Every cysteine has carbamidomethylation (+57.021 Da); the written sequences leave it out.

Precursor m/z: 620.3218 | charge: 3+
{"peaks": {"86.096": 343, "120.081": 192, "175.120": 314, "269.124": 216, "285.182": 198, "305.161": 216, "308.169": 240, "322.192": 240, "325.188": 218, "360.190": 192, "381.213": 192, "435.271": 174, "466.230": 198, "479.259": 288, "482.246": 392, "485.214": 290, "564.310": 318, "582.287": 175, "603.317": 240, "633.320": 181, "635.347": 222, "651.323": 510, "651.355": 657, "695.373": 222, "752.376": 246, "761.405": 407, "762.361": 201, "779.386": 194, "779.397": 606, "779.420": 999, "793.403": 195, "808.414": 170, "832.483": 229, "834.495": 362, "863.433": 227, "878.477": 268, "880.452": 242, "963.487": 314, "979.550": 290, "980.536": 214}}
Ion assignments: [(175.120, "y1"), (322.192, "y2"), (435.271, "y3"), (564.310, "y4"), (651.355, "y5"), (779.397, "y6"), (878.477, "y7"), (325.188, "b3"), (485.214, "b4"), (752.376, "b7"), (305.161, "y2-17"), (761.405, "y6-18"), (963.487, "b9-18"), (86.096, "immonium L/I"), (120.081, "immonium F")]
Peptide call: NPLCPLGQTVQSELFR
Match probability: 99%
Lower-ranked matches: none in contention
Theoretical neutral mass: 1857.9407 Da
Mass error: +1.5 ppm
Bonds covered: 10 of 15
Species: Homo sapiens
Neutral mass: 1857.944 Da
Order not fixed by the main ion series: N1-L3, P5-G7, Q8-T9

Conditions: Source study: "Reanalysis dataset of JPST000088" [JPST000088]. The analysed material came from Homo sapiens. Human dermal fibroblast proteome digested, analysed without prefractionation on a two-meter-long monolithic silica C18 capillary column coupled to a TripleTOF 5600; searched with ProteinPilot, X!Tandem and Comet at 1% FDR. Proteins were digested with trypsin. Run on TripleTOF 5600.